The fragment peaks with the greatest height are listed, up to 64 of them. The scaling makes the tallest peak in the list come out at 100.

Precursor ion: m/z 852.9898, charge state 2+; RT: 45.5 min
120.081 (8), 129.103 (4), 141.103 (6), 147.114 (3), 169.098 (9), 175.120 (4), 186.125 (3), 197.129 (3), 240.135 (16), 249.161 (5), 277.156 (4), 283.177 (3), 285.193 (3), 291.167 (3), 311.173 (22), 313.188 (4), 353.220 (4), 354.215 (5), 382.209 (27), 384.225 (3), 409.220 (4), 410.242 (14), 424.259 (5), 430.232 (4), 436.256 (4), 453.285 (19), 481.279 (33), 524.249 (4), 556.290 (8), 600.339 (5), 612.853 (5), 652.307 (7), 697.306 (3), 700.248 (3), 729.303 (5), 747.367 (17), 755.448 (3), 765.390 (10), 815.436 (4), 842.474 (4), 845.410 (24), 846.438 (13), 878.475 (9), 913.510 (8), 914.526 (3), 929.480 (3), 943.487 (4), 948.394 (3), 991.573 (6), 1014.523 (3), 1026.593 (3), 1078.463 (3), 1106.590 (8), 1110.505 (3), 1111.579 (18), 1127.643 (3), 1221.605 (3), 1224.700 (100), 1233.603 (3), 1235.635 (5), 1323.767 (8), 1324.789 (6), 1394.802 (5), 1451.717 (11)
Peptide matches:
1. APAAAVPTLASPLEQLR (prob. 99%)
Modifications: none | Chemical formula: C76H129N21O23 | Mass error: +4.7 ppm | Bond coverage: 11 of 16 | Protein match: Cyclin-D1-binding protein 1 (CCNDBP1, O95273) | Observed mass: 1703.965 Da | Stretches of unproven order: A1-P2, P12-L16
Matched peaks: a2 (141.103), b2 (169.098), y1 (175.120), internal VP (197.129), b3 (240.135), a4 (283.177), b4 (311.173), internal AAAV (313.188), a5 (354.215), b5 (382.209), internal PAAAV (410.242), a6 (453.285), b6 (481.279), y11++ (612.853), y6 (755.448), y7 (842.474), y8 (913.510), y9 (1026.593), y10 (1127.643), y11 (1224.700), y12 (1323.767), y13 (1394.802)

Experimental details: Origin (species): Homo sapiens. How were the ions fragmented? By HCD.